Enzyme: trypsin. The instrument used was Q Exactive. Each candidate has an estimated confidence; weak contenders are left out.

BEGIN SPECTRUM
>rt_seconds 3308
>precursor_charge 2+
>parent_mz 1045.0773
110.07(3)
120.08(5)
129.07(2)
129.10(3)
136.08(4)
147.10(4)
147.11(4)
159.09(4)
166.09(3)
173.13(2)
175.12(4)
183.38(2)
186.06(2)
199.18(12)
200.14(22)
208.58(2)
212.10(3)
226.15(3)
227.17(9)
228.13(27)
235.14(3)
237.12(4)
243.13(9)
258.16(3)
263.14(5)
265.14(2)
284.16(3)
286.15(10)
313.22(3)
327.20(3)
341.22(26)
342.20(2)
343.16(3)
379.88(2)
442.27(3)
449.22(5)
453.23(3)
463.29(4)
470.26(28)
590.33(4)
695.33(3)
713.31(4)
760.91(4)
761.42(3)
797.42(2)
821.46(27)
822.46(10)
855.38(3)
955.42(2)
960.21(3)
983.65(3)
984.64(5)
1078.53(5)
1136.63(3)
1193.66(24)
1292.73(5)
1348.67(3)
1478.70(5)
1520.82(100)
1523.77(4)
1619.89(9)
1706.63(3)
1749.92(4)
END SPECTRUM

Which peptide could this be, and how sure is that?
NLIEVPMVGTTIPHEIIGR
Confidence: 99%

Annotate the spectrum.
110.07: imm. H, 175.12: y1, 199.18: int LI-CO, 200.14: a2, 227.17: int LI, 228.13: b2, 243.13: int IE, 313.22: a3, 341.22: b3, 342.20: int IEV, 442.27: a4, 453.23: b4-NH3, 470.26: b4, 590.33: int PHEII, 760.91: y14²⁺, 797.42: b7, 821.46: y7, 1136.63: y10, 1193.66: y11, 1292.73: y12, 1520.82: y14, 1619.89: y15

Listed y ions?
y1, y7, y10, y11, y12, y14 and y15.

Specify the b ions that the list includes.
b2, b3, b4 and b7.

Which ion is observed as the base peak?
The signal at m/z 1520.82 is annotated y14: the last 14 residues (PMVGTTIPHEIIGR), charge 1+.